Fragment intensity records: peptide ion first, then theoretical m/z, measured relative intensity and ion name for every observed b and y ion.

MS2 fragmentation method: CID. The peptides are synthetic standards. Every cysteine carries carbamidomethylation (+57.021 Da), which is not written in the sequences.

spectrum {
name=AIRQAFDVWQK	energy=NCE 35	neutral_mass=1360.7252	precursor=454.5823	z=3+
#m/z,height,Annotation
147.113,35,y1+
185.128,59,b2+
231.129,12,y3++
235.148,12,b4++
270.666,129,b5++
275.171,35,y2+
280.663,165,y4++
338.177,129,y5++
341.230,71,b3+
344.200,576,b6++
401.714,470,b7++
411.711,247,y6++
461.251,529,y3+
469.288,71,b4+
540.325,294,b5+
544.288,106,b9++
560.319,400,y4+
589.309,658,y9++
608.317,176,b10++
645.851,47,y10++
675.346,999,y5+
687.394,129,b6+
802.421,153,b7+
822.414,118,y6+
901.489,47,b8+
}

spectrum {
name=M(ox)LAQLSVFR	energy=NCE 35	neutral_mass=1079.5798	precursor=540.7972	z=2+
#m/z,height,Annotation
175.119,40,y1+
261.127,460,b2+
322.187,270,y2+
332.164,360,b3+
410.737,10,y7++
421.256,180,y3+
460.222,170,b4+
508.288,999,y4+
573.307,200,b5+
621.372,410,y5+
660.339,50,b6+
749.430,669,y6+
759.407,50,b7+
820.468,789,y7+
906.475,40,b8+
933.552,30,y8+
}

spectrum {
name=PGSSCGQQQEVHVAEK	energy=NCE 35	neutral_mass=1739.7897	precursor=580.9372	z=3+
#m/z,height,Annotation
242.114,67,b3+
276.155,67,y2+
292.164,89,y5++
329.146,89,b4+
341.698,178,y6++
347.193,266,y3+
406.219,44,y7++
446.261,244,y4+
470.248,89,y8++
489.176,222,b5+
534.278,155,y9++
546.198,89,b6+
583.320,22,y5+
598.307,44,y10++
626.818,222,y11++
648.275,377,b12++
674.256,222,b7+
682.388,444,y6+
697.810,244,b13++
706.833,289,y12++
733.328,289,b14++
750.349,133,y13++
793.865,511,y14++
797.849,555,b15++
802.315,133,b8+
811.431,355,y7+
822.376,999,y15++
930.373,67,b9+
939.489,222,y8+
1059.416,89,b10+
1067.548,44,y9+
1158.484,44,b11+
}

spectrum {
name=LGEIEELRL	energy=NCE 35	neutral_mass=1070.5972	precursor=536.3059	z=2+
#m/z,height,Annotation
171.113,80,b2+
288.203,200,y2+
300.155,300,b3+
386.732,20,y6++
401.287,160,y3+
413.239,240,b4+
451.253,60,y7++
470.759,999,b8++
479.764,60,y8++
530.330,230,y4+
659.372,589,y5+
671.325,100,b6+
772.456,340,y6+
784.409,60,b7+
901.499,90,y7+
940.510,120,b8+
958.520,120,y8+
}

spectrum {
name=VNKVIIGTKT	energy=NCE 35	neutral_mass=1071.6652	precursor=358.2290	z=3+
#m/z,height,Annotation
120.066,20,y1+
203.618,40,y4++
214.119,50,b2+
248.160,20,y2+
260.160,350,y5++
277.687,220,b5++
316.703,50,y6++
334.229,330,b6++
342.214,30,b3+
349.208,130,y3+
406.230,999,y4+
430.284,240,y8++
441.282,90,b4+
477.311,20,b9++
487.306,410,y9++
519.314,350,y5+
554.366,450,b5+
667.450,20,b6+
}

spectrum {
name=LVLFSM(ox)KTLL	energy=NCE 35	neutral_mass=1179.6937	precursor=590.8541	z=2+
#m/z,height,Annotation
213.160,203,b2+
245.186,119,y2+
326.244,152,b3+
428.236,34,y7++
468.765,593,b8++
473.312,119,b4+
474.329,186,y4+
484.778,576,y8++
525.307,999,b9++
534.312,102,y9++
560.344,254,b5+
621.364,68,y5+
707.380,119,b6+
708.396,390,y6+
835.475,68,b7+
855.464,406,y7+
936.522,593,b8+
968.549,457,y8+
1049.606,339,b9+
1067.617,17,y9+
}

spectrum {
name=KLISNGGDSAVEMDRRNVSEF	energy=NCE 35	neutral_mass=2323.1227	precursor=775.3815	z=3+
#m/z,height,Annotation
242.186,10,b2+
355.270,20,b3+
442.302,10,b4+
454.241,310,y7++
577.275,40,y9++
613.367,10,b6+
670.388,10,b7+
726.849,90,y12++
751.373,20,y6+
770.365,10,y13++
785.415,20,b8+
856.389,60,y15++
884.900,220,y16++
907.474,90,y7+
941.921,190,y17++
943.484,80,b10+
985.437,759,y18++
1042.553,999,b11+
1080.029,10,b20++
1098.521,609,y20++
1171.595,10,b12+
1417.663,50,b14+
}

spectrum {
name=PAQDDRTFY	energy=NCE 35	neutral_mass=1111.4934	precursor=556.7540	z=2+
#m/z,height,Annotation
169.097,150,b2+
182.081,100,y1+
297.156,260,b3+
329.150,130,y2+
342.159,80,b6++
392.683,140,b7++
408.680,10,y6++
412.183,420,b4+
430.197,90,y3+
466.217,739,b8++
472.709,120,y7++
508.228,30,y8++
527.210,210,b5+
586.298,270,y4+
683.311,150,b6+
701.325,569,y5+
784.358,220,b7+
816.352,669,y6+
931.427,220,b8+
944.411,999,y7+
1015.448,410,y8+
}

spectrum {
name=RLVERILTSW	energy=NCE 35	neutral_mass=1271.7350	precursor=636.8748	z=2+
#m/z,height,Annotation
205.097,190,y1+
270.192,30,b2+
292.129,250,y2+
327.706,270,b5++
369.261,70,b3+
384.248,100,b6++
388.227,10,y6++
393.177,60,y3+
440.790,90,b7++
452.748,40,y7++
491.314,250,b8++
498.303,460,b4+
502.282,20,y8++
506.261,30,y4+
534.830,999,b9++
558.824,20,y9++
619.345,370,y5+
654.405,40,b5+
767.489,20,b6+
775.446,430,y6+
880.573,10,b7+
904.489,80,y7+
981.620,20,b8+
1003.557,200,y8+
1068.652,100,b9+
1116.641,310,y9+
}

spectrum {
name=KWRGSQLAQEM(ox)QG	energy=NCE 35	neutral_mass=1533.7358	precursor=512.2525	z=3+
#m/z,height,Annotation
204.098,118,y2+
351.133,59,y3+
372.201,29,b6++
428.743,162,b7++
464.262,220,b8++
480.176,73,y4+
528.304,308,b4+
592.812,426,b10++
608.234,29,y5+
666.330,999,b11++
679.272,29,y6+
703.828,44,y12++
730.359,103,b12++
}

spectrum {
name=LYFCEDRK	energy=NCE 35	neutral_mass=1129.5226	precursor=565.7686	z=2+
#m/z,height,Annotation
277.155,280,b2+
303.214,509,y2+
354.161,40,y5++
418.241,130,y3+
424.223,50,b3+
427.695,699,y6++
509.227,470,y7++
547.283,170,y4+
584.254,20,b4+
707.314,480,y5+
713.296,30,b5+
828.323,310,b6+
854.383,999,y6+
984.424,100,b7+
1017.446,50,y7+
}

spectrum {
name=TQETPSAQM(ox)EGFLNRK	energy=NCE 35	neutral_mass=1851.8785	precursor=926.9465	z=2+
#m/z,height,Annotation
359.156,62,b3+
460.204,187,b4+
530.341,125,y4+
648.822,62,y11++
677.409,62,y5+
697.348,937,y12++
734.431,375,y6+
747.872,687,y13++
812.393,375,y14++
853.894,187,b15++
863.473,250,y7+
876.423,62,y15++
1010.509,125,y8+
1119.462,62,b10+
1138.567,250,y9+
1209.604,125,y10+
1296.636,62,y11+
1393.689,999,y12+
1494.737,125,y13+
1623.780,62,y14+
}

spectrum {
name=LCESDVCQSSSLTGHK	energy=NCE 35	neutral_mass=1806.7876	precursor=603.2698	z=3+
#m/z,height,Annotation
274.122,80,b2+
341.193,20,y3+
403.165,30,b3+
408.714,10,y8++
442.241,20,y4+
490.197,10,b4+
552.759,40,y10++
555.325,20,y5+
642.357,30,y6+
659.806,30,y12++
703.322,270,y13++
704.292,70,b6+
729.389,50,y7+
767.844,999,y14++
816.421,70,y8+
831.348,20,b15++
847.859,300,y15++
944.480,40,y9+
992.381,10,b8+
1104.510,20,y10+
}

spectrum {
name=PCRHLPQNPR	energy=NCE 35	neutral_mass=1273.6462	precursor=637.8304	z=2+
#m/z,height,Annotation
258.091,73,b2+
272.172,134,y2+
306.167,24,y5++
362.709,24,y6++
386.215,97,y3+
414.192,329,b3+
431.238,61,y7++
445.227,24,b7++
502.248,110,b8++
509.289,231,y8++
514.273,49,y4+
551.251,378,b4+
589.304,158,y9++
611.326,975,y5+
664.335,597,b5+
724.410,329,y6+
761.388,49,b6+
861.469,999,y7+
889.446,122,b7+
1003.489,378,b8+
1017.570,24,y8+
1100.542,110,b9+
}